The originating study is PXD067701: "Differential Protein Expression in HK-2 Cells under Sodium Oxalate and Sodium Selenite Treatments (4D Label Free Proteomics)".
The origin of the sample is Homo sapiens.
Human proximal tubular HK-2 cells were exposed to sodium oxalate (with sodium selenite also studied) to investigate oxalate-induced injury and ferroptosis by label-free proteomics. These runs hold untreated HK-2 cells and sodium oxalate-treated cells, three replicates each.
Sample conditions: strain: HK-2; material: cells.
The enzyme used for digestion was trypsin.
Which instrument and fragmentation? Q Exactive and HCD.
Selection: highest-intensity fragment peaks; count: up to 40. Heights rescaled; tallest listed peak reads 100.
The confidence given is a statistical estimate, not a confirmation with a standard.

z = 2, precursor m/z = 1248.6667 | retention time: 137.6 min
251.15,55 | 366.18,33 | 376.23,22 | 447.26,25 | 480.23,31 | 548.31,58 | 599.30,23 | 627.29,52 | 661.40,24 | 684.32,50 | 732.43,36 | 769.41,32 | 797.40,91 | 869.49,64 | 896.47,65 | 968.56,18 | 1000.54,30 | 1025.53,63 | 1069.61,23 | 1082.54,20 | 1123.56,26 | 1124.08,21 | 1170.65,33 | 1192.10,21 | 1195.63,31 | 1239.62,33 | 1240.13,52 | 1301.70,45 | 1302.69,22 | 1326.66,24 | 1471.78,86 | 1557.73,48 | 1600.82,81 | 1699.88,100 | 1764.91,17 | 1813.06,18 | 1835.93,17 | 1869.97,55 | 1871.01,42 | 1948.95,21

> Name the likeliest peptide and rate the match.
IHDNFGIVEGLMTTVHAITATQK [firm]

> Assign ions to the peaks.
y16 1699.88, b7 797.40, y14 1471.78, y15 1600.82, b8 896.47, y8 869.49, b19++ 1025.53, y5 548.31, b2 251.15, b5 627.29, p-NH3++ 1240.13, b6 684.32, y12 1301.70, y7 732.43, b3 366.18, y11 1170.65, b11 1195.63, b4 480.23, y19-NH3++ 1000.54, y21++ 1123.56, y4 447.26, b12 1326.66, y6 661.40, y10 1069.61, y3 376.23, y22++ 1192.10, b10 1082.54, y9 968.56, b17 1835.93, b16 1764.91

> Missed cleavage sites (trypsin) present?
Count: 0.